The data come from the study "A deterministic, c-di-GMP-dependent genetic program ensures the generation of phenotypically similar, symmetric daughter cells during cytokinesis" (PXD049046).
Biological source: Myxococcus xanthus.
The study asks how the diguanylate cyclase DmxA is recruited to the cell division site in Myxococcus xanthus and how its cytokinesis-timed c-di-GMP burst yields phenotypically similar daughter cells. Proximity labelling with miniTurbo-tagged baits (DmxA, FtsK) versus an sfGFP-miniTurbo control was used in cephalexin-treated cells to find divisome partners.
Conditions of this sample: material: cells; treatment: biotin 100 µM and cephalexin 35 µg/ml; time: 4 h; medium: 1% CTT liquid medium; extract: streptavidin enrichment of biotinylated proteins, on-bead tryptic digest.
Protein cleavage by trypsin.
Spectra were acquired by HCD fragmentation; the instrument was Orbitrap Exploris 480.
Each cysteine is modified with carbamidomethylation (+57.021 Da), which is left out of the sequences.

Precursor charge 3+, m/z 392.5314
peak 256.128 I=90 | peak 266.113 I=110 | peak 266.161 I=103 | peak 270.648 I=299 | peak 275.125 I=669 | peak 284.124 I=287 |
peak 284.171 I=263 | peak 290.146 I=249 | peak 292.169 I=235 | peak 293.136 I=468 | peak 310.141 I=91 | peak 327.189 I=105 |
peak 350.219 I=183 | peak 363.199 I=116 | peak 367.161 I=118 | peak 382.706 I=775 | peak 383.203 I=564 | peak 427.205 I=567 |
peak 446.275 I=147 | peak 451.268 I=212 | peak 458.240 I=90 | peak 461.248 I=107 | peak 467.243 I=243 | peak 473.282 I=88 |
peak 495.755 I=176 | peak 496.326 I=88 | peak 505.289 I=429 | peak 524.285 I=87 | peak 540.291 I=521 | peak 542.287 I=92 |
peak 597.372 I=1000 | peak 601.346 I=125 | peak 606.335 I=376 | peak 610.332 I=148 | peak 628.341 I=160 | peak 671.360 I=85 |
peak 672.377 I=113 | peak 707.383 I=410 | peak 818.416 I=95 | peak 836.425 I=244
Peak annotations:
- internal GPE-H2O, 266.11
- y2-H2O+, 275.13
- internal GPE, 284.12
- y2+, 293.14
- internal IVH, 350.22
- internal TIVH, 451.27
- y8-H2O++, 458.24
- y8++, 467.24
- y9++, 495.76
- y4+, 505.29
- y5+, 606.34
- y6+, 707.38
- y7-H2O+, 818.42
- y7+, 836.43
Suggested sequence: GQGPETTIVHH, secure
Monoisotopic mass: 1174.5731 Da
Error: -0.6 ppm
Intensity explained: 39%
Bonds covered: 7 of 10
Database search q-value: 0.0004
Order not fixed by the main ion series: G1-Q2, I8-V9